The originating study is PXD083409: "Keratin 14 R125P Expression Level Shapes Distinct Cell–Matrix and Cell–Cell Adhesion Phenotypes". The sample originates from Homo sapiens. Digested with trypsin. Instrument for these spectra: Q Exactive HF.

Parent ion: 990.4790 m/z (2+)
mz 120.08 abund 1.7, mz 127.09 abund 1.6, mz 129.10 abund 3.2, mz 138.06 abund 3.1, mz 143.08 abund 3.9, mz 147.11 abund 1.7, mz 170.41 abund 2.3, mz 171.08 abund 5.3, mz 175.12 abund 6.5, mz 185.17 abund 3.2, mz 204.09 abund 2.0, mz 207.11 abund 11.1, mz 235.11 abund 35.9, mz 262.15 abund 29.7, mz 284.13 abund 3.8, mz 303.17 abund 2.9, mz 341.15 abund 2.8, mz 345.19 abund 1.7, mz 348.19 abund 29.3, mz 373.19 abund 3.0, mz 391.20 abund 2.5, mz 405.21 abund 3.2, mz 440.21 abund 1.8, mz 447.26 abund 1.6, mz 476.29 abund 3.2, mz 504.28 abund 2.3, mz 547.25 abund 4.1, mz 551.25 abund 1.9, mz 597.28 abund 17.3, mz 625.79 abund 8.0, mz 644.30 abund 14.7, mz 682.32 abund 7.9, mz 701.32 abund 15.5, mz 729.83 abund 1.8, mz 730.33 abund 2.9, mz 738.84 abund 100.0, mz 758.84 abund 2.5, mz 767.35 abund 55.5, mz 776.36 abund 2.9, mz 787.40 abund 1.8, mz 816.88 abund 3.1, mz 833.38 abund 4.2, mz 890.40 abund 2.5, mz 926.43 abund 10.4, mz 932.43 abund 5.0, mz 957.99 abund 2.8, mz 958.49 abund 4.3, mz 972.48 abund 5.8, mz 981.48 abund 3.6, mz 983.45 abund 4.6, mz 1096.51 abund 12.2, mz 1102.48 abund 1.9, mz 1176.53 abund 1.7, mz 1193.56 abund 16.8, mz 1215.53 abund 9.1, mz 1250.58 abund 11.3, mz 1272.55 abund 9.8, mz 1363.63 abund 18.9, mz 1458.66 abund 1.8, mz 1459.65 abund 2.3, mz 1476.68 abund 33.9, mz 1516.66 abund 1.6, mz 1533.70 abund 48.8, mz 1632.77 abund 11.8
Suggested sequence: SFIVGP[Oxidation]P[Oxidation]GPP[Oxidation]GPQGPP[Oxidation]GDSR, probability 0.75
Neutral mass: 1978.943 Da
Ion assignments:
mz 120.08 abund 1.7 imm F, mz 127.09 abund 1.6 unassigned, mz 129.10 abund 3.2 unassigned, mz 138.06 abund 3.1 unassigned, mz 143.08 abund 3.9 int. GP[Oxidation]-28, mz 147.11 abund 1.7 unassigned, mz 170.41 abund 2.3 unassigned, mz 171.08 abund 5.3 int. GP[Oxidation], mz 175.12 abund 6.5 y1, mz 185.17 abund 3.2 unassigned, mz 204.09 abund 2.0 unassigned, mz 207.11 abund 11.1 a2, mz 235.11 abund 35.9 b2, mz 262.15 abund 29.7 y2, mz 284.13 abund 3.8 int. GP[Oxidation]P[Oxidation], mz 303.17 abund 2.9 unassigned, mz 341.15 abund 2.8 int. GP[Oxidation]P[Oxidation]G, mz 345.19 abund 1.7 unassigned, mz 348.19 abund 29.3 b3, mz 373.19 abund 3.0 unassigned, mz 391.20 abund 2.5 unassigned, mz 405.21 abund 3.2 unassigned, mz 440.21 abund 1.8 unassigned, mz 447.26 abund 1.6 b4, mz 476.29 abund 3.2 a5, mz 504.28 abund 2.3 b5, mz 547.25 abund 4.1 y5, mz 551.25 abund 1.9 int. P[Oxidation]P[Oxidation]GPP[Oxidation]G, mz 597.28 abund 17.3 y12^2, mz 625.79 abund 8.0 y13^2, mz 644.30 abund 14.7 y6, mz 682.32 abund 7.9 y14^2, mz 701.32 abund 15.5 y7, mz 729.83 abund 1.8 y15-18^2, mz 730.33 abund 2.9 y15-17^2, mz 738.84 abund 100.0 y15^2, mz 758.84 abund 2.5 y16-17^2, mz 767.35 abund 55.5 y16^2, mz 776.36 abund 2.9 unassigned, mz 787.40 abund 1.8 b8, mz 816.88 abund 3.1 y17^2, mz 833.38 abund 4.2 unassigned, mz 890.40 abund 2.5 unassigned, mz 926.43 abund 10.4 y9, mz 932.43 abund 5.0 unassigned, mz 957.99 abund 2.8 unassigned, mz 958.49 abund 4.3 unassigned, mz 972.48 abund 5.8 unassigned, mz 981.48 abund 3.6 precursor-18^2, mz 983.45 abund 4.6 y10, mz 1096.51 abund 12.2 y11, mz 1102.48 abund 1.9 unassigned, mz 1176.53 abund 1.7 y12-17, mz 1193.56 abund 16.8 y12, mz 1215.53 abund 9.1 unassigned, mz 1250.58 abund 11.3 y13, mz 1272.55 abund 9.8 unassigned, mz 1363.63 abund 18.9 y14, mz 1458.66 abund 1.8 y15-18, mz 1459.65 abund 2.3 y15-17, mz 1476.68 abund 33.9 y15, mz 1516.66 abund 1.6 y16-17, mz 1533.70 abund 48.8 y16, mz 1632.77 abund 11.8 y17